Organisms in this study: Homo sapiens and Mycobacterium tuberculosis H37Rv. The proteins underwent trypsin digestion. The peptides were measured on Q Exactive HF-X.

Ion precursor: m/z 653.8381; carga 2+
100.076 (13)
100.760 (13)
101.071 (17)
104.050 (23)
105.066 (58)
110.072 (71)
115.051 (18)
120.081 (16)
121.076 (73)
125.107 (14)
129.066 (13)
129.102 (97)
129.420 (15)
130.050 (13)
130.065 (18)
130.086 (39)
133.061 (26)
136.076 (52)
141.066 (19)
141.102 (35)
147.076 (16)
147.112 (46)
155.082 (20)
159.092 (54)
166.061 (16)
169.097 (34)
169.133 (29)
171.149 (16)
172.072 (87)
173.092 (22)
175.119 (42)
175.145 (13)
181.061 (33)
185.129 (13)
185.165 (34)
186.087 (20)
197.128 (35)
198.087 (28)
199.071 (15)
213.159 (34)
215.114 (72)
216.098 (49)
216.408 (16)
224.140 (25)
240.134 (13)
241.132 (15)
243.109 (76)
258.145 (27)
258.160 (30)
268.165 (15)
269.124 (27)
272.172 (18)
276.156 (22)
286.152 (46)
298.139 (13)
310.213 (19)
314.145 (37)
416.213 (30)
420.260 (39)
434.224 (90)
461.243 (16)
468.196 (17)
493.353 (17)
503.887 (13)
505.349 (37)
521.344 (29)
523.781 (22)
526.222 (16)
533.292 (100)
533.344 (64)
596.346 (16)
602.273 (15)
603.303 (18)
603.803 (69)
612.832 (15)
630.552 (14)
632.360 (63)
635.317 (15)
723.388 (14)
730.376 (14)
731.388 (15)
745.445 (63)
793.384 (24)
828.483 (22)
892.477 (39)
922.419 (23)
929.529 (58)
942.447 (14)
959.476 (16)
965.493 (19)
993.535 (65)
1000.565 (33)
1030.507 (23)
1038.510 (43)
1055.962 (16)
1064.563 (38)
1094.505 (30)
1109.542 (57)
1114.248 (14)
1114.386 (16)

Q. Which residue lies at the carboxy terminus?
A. The residue is lysine (K).

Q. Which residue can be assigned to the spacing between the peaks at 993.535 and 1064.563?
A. The gap comes to 71.028. The residue that fits is alanine (A), residue mass 71.037.

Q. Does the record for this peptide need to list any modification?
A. Yes, specifically oxidation on M7.

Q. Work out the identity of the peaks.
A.
147.112: y1 +K
276.156: y2 +E
434.224: y4 +GT
533.292: y5 +V
632.360: y6 +V
745.445: y7 +L
892.477: y8 +M[Oxidation]
993.535: y9 +T
1064.563: y10 +A
115.051: b2 +GG
172.072: b3 +G
243.109: b4 +A
314.145: b5 +A
129.102: y1-H2O
130.086: y1-NH3
258.145: y2-H2O
416.213: y4-H2O
828.483: y8-CH4SO
929.529: y9-CH4SO
1000.565: y10-CH4SO
523.781: y10-H2O++
215.114: a4
286.152: a5
186.087: int(GGA)
461.243: int(TM[Oxidation]LV)
104.050: Imm-M

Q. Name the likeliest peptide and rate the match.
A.
#1 GGGAATM[Oxidation]LVVGTEK, 0.99

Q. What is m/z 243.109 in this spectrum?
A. The signal at m/z 243.109 is annotated b4: the first 4 residues (GGGA), charge 1+.

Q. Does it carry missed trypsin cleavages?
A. None.

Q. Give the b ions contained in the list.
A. b2, b3, b4 and b5.